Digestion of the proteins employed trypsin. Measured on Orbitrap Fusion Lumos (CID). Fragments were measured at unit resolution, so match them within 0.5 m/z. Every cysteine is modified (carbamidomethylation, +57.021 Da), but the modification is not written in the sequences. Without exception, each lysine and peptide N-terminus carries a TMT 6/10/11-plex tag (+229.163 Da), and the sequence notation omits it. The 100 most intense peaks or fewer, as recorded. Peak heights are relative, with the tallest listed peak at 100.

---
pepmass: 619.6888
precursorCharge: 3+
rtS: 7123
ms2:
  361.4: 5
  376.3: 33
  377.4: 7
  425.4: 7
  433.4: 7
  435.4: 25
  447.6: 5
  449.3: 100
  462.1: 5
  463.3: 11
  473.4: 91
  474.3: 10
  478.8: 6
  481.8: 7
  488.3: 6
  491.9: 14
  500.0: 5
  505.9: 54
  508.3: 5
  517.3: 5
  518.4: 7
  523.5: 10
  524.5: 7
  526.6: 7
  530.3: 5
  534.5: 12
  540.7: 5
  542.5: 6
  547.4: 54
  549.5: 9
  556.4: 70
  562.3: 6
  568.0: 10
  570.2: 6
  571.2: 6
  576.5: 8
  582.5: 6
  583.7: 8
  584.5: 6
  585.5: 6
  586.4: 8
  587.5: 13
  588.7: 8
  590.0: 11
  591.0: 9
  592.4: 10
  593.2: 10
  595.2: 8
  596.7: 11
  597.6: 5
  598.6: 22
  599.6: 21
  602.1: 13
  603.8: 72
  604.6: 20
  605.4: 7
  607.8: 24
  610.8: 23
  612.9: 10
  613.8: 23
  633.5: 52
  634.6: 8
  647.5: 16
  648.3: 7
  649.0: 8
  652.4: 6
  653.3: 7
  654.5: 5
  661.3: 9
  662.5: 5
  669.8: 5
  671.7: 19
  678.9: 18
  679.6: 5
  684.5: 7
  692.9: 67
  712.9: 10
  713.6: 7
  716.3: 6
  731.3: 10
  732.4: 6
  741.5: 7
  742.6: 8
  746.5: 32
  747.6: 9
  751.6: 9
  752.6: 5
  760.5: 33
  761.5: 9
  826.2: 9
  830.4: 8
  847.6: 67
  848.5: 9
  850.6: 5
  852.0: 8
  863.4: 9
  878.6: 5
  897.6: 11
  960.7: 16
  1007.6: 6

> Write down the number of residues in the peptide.
A total of 12 residues.

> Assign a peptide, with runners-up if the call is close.
ALSCVHITLCPK - 99%

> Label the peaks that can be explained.
376.3: y1
377.4: y1 iso1
449.3: b6 2+
473.4: y2
474.3: y2 iso1
505.9: b7 2+
547.4: b8-H2O 2+
549.5: y7 2+
556.4: b8 2+
612.9: b9 2+
613.8: p-H2O 3+
633.5: y3
634.6: y3 iso1
678.9: y9 2+
692.9: b10 2+
741.5: b11 2+
746.5: y4
747.6: y4 iso1
760.5: b5
761.5: b5 iso1
847.6: y5
848.5: y5 iso1
897.6: b6
960.7: y6

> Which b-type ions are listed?
b5, b6, b7, b8, b9, b10 and b11.

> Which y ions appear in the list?
y1, y2, y3, y4, y5, y6, y7 and y9.